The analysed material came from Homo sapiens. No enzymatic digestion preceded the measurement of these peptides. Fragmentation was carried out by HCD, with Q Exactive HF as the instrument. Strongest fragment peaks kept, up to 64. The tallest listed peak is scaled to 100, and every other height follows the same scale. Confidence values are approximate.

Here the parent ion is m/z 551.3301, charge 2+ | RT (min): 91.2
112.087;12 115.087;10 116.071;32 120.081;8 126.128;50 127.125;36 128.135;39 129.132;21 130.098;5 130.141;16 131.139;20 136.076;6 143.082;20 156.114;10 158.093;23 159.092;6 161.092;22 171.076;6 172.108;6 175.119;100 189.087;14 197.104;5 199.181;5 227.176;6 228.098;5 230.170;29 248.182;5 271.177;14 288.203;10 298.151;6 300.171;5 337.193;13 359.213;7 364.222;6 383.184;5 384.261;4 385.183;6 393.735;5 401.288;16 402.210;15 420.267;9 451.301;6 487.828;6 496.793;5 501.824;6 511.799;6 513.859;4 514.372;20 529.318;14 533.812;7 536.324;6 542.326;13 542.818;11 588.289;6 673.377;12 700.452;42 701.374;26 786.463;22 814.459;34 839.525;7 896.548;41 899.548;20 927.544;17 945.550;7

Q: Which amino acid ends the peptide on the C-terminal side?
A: Arginine, written R.

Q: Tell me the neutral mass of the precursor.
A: From (m/z − 1.00728) × 2 we get 1100.646 Da.

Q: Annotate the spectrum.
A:
175.119  y1 +R
288.203  y2 +L
401.288  y3 +L
514.372  y4 +L
700.452  y5 +W
189.087  b2 +ST
402.210  b4 +GR
588.289  b5 +W
701.374  b6 +L
814.459  b7 +L
927.544  b8 +L
158.093  y1-NH3
271.177  y2-NH3
384.261  y3-NH3
839.525  y6-NH3
420.267  y6-NH3^2
896.548  y7-NH3
171.076  b2-H2O
228.098  b3-H2O
385.183  b4-NH3
161.092  a2
673.377  a6
786.463  a7
899.548  a8
542.326  precursor-H2O^2
542.818  precursor-NH3^2
199.181  internal LL-CO
227.176  internal LL
300.171  internal WL
112.087  imm R-NH3
159.092  imm W

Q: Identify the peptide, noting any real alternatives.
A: STGRWLLLR, confident, 99%

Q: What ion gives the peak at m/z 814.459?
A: m/z 814.459 is identified as b7, representing the first 7 residues (STGRWLL), charge 1+.

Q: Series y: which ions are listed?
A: y1, y2, y3, y4 and y5.

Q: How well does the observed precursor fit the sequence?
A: The m/z should be 551.3300 in theory, so the error is +0.2 ppm.

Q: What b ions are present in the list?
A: b2, b4, b5, b6, b7 and b8.